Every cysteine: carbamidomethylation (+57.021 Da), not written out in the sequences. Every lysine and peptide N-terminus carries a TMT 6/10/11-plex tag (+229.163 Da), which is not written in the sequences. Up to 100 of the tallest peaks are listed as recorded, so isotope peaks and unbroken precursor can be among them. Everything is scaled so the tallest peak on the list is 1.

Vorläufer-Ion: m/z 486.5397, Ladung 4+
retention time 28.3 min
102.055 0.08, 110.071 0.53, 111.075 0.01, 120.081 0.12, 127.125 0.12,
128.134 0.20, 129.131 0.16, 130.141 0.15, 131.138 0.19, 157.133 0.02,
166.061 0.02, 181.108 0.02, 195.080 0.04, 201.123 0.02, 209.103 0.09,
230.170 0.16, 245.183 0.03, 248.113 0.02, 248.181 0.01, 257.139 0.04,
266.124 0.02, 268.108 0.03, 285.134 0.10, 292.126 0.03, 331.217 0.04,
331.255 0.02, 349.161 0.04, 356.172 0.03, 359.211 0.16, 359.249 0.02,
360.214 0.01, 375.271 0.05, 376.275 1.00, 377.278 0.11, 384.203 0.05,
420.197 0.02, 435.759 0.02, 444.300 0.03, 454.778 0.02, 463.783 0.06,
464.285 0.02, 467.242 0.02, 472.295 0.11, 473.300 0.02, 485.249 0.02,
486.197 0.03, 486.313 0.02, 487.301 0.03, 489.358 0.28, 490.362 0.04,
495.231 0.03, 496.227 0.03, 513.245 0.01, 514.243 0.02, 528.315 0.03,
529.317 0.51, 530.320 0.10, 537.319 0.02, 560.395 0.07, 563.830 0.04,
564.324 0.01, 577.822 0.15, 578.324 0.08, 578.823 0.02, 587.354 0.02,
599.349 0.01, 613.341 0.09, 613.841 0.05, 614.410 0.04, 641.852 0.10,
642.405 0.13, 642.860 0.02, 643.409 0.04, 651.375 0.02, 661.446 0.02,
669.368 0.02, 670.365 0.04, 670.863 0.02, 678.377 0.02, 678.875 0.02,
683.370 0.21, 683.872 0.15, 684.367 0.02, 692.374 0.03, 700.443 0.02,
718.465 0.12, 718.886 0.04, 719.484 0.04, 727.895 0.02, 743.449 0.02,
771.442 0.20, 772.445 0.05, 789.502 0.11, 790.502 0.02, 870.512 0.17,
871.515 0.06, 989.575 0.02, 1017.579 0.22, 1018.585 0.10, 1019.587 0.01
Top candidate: ELGLEVFHAGTALK [near certain, 99%]
Mods: only the fixed ones | Formula: C84[13C]8H149N19[15N]2O24 | Calculated monoisotopic mass: 1942.1293 Da | Precursor mass error: +0.2 ppm | Observed mass: 1942.130 Da
Matched peaks: 102.055 E immonium, 110.071 H immonium, 111.075 H immonium iso1, 120.081 F immonium, 127.125 reporter, 128.134 reporter, 129.131 reporter, 130.141 reporter, 131.138 reporter, 181.108 internal HA-CO, 209.103 internal HA, 230.170 whole tag, 245.183 y2(2+), 257.139 internal FH-CO, 266.124 internal HAG, 285.134 internal FH, 331.217 a1, 356.172 internal FHA, 359.211 b1, 359.249 y1-NH3, 360.214 b1 iso1, 376.275 y1, 377.278 y1 iso1, 384.203 internal VFH, 444.300 a2, 454.778 y7-H2O(2+), 463.783 y7(2+), 464.285 y7(2+) iso1, 472.295 b2, 473.300 b2 iso1, 489.358 y2, 490.362 y2 iso1, 513.245 internal EVFH, 528.315 y8-H2O(2+), 529.317 b3, 530.320 b3 iso1, 537.319 y8(2+), 560.395 y3, 577.822 b8(2+), 578.324 b8(2+) iso1, 578.823 b8(2+) iso2, 613.341 b9(2+), 613.841 b9(2+) iso1, 614.410 a4, 641.852 b10(2+), 642.405 b4, 643.409 b4 iso1, 651.375 y10(2+), 661.446 y4, 683.370 b11-H2O(2+), 683.872 b11-H2O(2+) iso1, 692.374 b11(2+), 718.465 y5, 718.886 b12-H2O(2+), 727.895 b12(2+), 743.449 a5, 771.442 b5, 772.445 b5 iso1, 789.502 y6, 790.502 y6 iso1, 870.512 b6, 871.515 b6 iso1, 1017.579 b7, 1018.585 b7 iso1, 1019.587 b7 iso2

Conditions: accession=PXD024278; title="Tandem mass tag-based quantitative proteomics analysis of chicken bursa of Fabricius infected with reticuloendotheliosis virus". Organism: Gallus gallus. Proteins were digested with trypsin. Fragment spectra were generated by HCD and measured on Q Exactive Plus.